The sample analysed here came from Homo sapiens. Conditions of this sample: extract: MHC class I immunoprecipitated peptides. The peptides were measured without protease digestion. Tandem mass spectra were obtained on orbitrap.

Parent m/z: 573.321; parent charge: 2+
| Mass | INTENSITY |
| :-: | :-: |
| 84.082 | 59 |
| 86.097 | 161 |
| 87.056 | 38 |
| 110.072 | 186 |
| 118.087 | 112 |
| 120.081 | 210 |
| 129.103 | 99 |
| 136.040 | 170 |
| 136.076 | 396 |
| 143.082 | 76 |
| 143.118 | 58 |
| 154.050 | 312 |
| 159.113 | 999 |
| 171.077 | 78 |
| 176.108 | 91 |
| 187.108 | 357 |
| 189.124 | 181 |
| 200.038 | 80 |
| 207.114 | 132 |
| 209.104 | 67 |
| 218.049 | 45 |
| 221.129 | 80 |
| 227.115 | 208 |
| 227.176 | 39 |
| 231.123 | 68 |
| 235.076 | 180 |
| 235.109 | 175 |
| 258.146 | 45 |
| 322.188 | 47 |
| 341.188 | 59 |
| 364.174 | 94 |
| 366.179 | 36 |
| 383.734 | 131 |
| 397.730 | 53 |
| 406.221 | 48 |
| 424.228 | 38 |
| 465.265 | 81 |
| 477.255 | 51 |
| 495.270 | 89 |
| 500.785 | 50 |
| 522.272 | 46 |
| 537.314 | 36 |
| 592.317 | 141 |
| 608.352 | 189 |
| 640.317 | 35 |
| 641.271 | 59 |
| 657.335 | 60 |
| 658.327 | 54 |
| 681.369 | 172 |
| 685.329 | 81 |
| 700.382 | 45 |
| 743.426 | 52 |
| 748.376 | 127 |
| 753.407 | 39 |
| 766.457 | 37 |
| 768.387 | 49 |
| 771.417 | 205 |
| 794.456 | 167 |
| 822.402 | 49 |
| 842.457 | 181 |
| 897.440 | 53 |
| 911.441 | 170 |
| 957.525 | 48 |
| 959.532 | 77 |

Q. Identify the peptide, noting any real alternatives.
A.
  SVASKHAIYAV 99%

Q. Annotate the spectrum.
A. 159.113 -> a(2), 136.076 -> imm Y, 187.108 -> b(2), 110.072 -> imm H, 189.124 -> y(2), 235.109 -> internal YA, 681.369 -> b(7), 794.456 -> b(8), 86.097 -> imm L/I, 592.317 -> b(6)-H2O, 207.114 -> internal YA-CO, 118.087 -> y(1), 959.532 -> y(9), 209.104 -> internal HA, 84.082 -> imm K-NH3, 341.188 -> b(7)^2, 397.730 -> b(8)^2, 957.525 -> b(9), 322.188 -> internal HAI, 258.146 -> b(3), 424.228 -> internal ASKH, 766.457 -> a(8)

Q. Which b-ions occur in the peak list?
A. b2, b3, b7, b8 and b9.

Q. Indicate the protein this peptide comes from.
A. Latent-transforming growth factor beta-binding protein 3 (LTBP3, Q9NS15), residues 178 to 188.